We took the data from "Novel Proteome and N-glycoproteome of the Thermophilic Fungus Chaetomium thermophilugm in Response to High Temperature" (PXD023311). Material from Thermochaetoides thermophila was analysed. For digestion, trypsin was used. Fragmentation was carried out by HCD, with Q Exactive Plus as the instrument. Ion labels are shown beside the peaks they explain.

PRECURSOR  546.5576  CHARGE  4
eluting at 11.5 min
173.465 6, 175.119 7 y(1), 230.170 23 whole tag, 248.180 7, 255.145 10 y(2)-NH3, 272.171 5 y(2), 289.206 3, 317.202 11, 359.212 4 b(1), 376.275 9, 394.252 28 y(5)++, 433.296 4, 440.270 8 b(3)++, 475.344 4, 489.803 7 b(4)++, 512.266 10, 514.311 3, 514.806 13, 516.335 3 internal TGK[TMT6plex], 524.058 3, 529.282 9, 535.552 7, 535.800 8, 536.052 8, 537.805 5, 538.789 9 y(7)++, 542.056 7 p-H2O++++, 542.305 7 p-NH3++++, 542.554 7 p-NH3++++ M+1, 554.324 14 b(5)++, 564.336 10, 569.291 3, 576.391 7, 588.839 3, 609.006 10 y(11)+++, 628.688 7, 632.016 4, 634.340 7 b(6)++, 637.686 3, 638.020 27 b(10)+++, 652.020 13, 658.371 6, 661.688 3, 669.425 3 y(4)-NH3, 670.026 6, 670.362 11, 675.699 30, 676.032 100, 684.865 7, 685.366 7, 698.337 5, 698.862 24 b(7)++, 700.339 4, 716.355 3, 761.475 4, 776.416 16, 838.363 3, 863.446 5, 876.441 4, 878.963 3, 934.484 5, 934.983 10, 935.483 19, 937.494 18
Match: [TMT6plex]-EYK[TMT6plex]VEC[Carbamidomethyl]ETGK[TMT6plex]PR, probability 99%
Modified residues: a TMT 6/10/11-plex tag on the N-terminus, a TMT 6/10/11-plex tag on K3, carbamidomethylation on C6 and a TMT 6/10/11-plex tag on K10; Formula: C87[13C]12H162N21[15N]3O28S; Calculated mass: 2182.2025 Da; Precursor mass error: -0.5 ppm; Explained intensity: 33%; Bonds covered: 8 of 11; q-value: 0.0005; Protein match: Elongation factor G, mitochondrial (MEF1, G0SBX5); Protein positions: 1060-1071; Protein's organism: Chaetomium thermophilum; Neutral mass: 2182.201 Da; Order not shown by the fragments: Y2-K3, T8-K10